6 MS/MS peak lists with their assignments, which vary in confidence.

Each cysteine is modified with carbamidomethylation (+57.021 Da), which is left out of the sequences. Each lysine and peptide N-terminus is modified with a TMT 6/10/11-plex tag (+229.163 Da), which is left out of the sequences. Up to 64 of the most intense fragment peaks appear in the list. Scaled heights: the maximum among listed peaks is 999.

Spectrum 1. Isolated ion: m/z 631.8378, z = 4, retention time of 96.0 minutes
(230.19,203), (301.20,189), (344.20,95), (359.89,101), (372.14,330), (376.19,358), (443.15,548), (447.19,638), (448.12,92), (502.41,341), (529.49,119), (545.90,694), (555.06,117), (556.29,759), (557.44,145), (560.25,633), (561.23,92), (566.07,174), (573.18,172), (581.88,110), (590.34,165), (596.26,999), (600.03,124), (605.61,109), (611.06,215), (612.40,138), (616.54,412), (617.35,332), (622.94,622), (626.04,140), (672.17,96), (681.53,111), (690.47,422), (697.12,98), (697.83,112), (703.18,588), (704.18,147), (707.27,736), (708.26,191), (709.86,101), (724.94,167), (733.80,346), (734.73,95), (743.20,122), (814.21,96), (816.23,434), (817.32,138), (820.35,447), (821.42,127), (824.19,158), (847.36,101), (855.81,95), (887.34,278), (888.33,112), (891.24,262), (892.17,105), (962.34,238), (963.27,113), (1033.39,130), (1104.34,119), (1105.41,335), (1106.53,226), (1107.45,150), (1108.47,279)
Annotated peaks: 376.19 [y1], 359.89 [y4^2], 502.41 [y7^2], 690.47 [y10^2], 733.80 [y11^2], 855.81 [y13^2], 573.18 [b9^2], 697.83 [b11^2]
Likeliest peptide: IDTIAADESFTQGDLGERK [99%]
Formula: C103[13C]8H180N26[15N]2O38
Matched intensity: 12%
Order taken from the database: I1-A6, D7-E8, F10-T11, G13-L15, G16-R18

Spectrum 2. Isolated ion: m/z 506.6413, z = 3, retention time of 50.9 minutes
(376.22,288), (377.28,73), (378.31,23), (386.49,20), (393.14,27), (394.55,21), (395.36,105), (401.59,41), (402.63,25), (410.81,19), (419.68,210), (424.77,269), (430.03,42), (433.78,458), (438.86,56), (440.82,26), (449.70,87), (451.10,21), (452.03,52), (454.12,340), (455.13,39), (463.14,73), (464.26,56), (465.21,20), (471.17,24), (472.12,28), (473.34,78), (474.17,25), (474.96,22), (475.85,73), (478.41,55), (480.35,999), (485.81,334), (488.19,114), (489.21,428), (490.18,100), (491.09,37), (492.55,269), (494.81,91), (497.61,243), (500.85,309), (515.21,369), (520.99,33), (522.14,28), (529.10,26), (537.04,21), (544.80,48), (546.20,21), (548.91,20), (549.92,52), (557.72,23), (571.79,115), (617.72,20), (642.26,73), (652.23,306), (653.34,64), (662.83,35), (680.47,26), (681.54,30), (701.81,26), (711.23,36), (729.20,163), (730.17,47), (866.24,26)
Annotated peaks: 376.22 [y1], 489.21 [y2], 652.23 [y3], 395.36 [y4^2], 529.10 [b3], 642.26 [b4], 729.20 [b5], 433.78 [b6^2], 515.21 [b7^2], 571.79 [b8^2], 424.77 [b6-18^2], 500.85 [precursor-18^3], 377.28 [y1 iso1], 490.18 [y2 iso1], 653.34 [y3 iso1], 730.17 [b5 iso1]
Likeliest peptide: AEVLSHYIK [99%]
Formula: C65[13C]8H118N14[15N]2O18
Matched intensity: 44%
Protein match: Ras-specific guanine nucleotide-releasing factor RalGPS2 (Ralgps2, Q9ERD6)
Order taken from the database: A1-V3

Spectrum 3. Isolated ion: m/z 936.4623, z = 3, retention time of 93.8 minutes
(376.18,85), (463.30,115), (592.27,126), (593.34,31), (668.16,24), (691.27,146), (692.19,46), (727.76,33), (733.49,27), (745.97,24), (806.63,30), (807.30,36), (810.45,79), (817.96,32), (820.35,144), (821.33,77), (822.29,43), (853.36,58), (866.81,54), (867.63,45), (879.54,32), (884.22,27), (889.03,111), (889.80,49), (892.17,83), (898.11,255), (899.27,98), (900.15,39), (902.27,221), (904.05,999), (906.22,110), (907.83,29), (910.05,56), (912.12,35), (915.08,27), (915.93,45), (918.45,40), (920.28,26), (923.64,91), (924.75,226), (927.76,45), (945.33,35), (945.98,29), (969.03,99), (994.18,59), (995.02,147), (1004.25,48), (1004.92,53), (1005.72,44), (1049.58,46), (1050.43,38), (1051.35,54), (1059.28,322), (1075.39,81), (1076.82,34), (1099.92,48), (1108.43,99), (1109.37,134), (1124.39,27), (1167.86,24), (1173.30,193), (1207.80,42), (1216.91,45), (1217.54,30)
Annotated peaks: 376.18 [y1], 463.30 [y2], 592.27 [y3], 691.27 [y4], 820.35 [y5], 1075.39 [y8], 906.22 [y15^2], 810.45 [b13^2], 866.81 [b14^2], 902.27 [b15^2], 1173.30 [b20^2], 668.16 [b11-98^2], 817.96 [b14-98^2], 853.36 [b15-98^2], 889.03 [b16-98^2], 945.33 [b17-98^2], 1059.28 [b18^2 or b19-98^2], 904.05 [precursor-98^3], 593.34 [y3 iso1], 692.19 [y4 iso1], 821.33 [y5 iso1]
Likeliest peptide: EESTGPS(ph)PTHTGELAAIEVESK [70%]; else EESTGPSPT(ph)HTGELAAIEVESK [15%]; else EES(ph)TGPSPTHTGELAAIEVESK [5%]; else EESTGPSPTHT(ph)GELAAIEVESK [5%]
The site of the modification is ambiguous.
Protein match: Sorting nexin-15 (Snx15, Q91WE1)

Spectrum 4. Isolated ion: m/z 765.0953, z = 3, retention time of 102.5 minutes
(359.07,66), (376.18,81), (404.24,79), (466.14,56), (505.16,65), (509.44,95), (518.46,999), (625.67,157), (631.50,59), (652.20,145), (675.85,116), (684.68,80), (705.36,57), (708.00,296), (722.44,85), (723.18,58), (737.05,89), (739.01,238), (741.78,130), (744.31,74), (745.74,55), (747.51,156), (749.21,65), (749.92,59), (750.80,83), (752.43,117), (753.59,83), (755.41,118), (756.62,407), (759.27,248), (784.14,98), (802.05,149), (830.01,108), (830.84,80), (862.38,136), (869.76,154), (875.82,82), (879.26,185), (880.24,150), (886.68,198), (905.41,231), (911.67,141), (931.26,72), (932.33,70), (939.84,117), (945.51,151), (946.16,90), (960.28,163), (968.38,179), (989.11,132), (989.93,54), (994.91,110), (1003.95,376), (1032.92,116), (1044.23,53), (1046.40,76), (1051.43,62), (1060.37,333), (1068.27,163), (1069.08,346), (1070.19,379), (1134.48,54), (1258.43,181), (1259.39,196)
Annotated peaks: 518.46 [y8^2], 625.67 [y10^2], 755.41 [y12^2], 945.51 [y15^2], 989.11 [y16^2], 404.24 [b2], 708.00 [b10^2], 756.62 [b11^2], 830.01 [b12^2], 886.68 [b13^2], 960.28 [b14^2], 1003.95 [b15^2], 1060.37 [b16^2], 376.18 [a2], 759.27 [precursor-18^3]
Likeliest peptide: SSPPWFIVDRPFLFSIR [99%]
Formula: C109[13C]4H166N25[15N]O25
Matched intensity: 40%
Protein match: Glia-derived nexin (Serpine2, Q07235)
Order taken from the database: P3-W5, F6-I7, V8-D9

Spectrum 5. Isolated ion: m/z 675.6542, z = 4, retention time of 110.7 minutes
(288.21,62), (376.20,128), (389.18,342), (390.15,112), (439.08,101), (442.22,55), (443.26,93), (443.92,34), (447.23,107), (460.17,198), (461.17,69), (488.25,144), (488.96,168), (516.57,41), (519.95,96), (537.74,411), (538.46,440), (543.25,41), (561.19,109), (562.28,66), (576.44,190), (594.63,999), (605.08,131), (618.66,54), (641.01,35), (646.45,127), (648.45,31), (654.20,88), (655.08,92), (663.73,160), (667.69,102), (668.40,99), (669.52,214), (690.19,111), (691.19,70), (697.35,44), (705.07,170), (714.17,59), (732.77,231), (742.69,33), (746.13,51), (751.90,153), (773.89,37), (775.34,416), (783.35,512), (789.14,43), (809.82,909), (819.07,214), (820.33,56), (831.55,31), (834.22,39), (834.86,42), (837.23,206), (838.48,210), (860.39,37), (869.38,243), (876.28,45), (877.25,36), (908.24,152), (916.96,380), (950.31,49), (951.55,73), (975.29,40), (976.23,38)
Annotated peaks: 376.20 [y1], 447.23 [y2], 443.26 [y6^2], 646.45 [y9^2], 775.34 [y12^2], 831.55 [y13^2], 916.96 [y15^2], 605.08 [b11^2], 705.07 [b13^2]
Likeliest peptide: LINGGIAGLIGVTCVFPIDLAK [90%]
Formula: C119[13C]8H213N27[15N]2O32S
Matched intensity: 16%
Protein match: Mitochondrial glutamate carrier 1 (Slc25a22, Q9D6M3)
Order taken from the database: L1-A7, G8-L9, V12-T13, C14-F16, P17-L20

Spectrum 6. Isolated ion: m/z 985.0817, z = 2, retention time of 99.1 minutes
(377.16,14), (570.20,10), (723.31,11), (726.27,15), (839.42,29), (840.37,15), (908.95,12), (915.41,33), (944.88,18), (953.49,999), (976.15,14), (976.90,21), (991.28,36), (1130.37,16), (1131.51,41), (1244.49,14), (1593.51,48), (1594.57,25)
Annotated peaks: 723.31 [y4], 570.20 [b3], 726.27 [b5], 839.42 [b6], 976.90 [precursor-17^2], 840.37 [b6 iso1]
Likeliest peptide: NIIGVIPYFPYSK [90%]
Formula: C91[13C]8H151N17[15N]2O22
Matched intensity: 7%
Protein match: Phosphoribosyl pyrophosphate synthase-associated protein 1 (Prpsap1, Q9D0M1)
Order taken from the database: N1-I3, G4-V5, P7-F9, P10-K13

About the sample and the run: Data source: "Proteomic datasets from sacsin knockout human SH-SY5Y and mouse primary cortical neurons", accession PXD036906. Taxon: Mus musculus. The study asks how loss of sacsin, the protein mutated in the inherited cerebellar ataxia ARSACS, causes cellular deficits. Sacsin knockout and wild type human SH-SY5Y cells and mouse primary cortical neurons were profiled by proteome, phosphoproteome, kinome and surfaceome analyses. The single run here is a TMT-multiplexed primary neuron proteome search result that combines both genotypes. Proteins were digested with trypsin. Fragmentation was carried out by CID. Fragments were measured at unit resolution, so match them within 0.5 m/z.